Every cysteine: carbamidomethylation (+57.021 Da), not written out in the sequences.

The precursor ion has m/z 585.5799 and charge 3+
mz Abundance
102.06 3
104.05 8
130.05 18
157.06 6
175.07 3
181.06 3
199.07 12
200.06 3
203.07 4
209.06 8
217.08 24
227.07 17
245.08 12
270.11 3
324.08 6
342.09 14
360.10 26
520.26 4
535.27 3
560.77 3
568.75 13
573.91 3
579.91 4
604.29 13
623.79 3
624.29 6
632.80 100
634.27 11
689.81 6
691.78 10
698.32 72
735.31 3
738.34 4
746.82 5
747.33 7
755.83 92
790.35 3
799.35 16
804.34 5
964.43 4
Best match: (ac)-DSDMGSRPESMGCRK (confidence 99%)
Mods: acetylation on the N-terminus; Elemental formula: C66H111N23O27S3; Calculated monoisotopic mass: 1753.7182 Da; Error: -0.2 ppm; Backbone bonds with an ion: 9 of 14; Protein's organism: Homo sapiens; Neutral mass: 1753.718 Da
Identified fragments:
y4	520.26
y6	738.34
y8	964.43
y9++	560.77
y10++	604.29
y11++	632.80
y12++	698.32
y13++	755.83
y14++	799.35
b2	245.08
b3	360.10
y11-H2O++	623.79
y11-NH3++	624.29
y12-NH3++	689.81
y13-H2O++	746.82
y13-NH3++	747.33
y14-H2O++	790.35
b2-H2O	227.07
b3-H2O	342.09
a1	130.05
a2	217.08
prec-NH3+++	579.91
int SD-CO	175.07
int SD	203.07
E immonium	102.06
M immonium	104.05

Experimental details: Sample origin: Homo sapiens. The enzyme used for digestion was trypsin. Fragmentation type: HCD.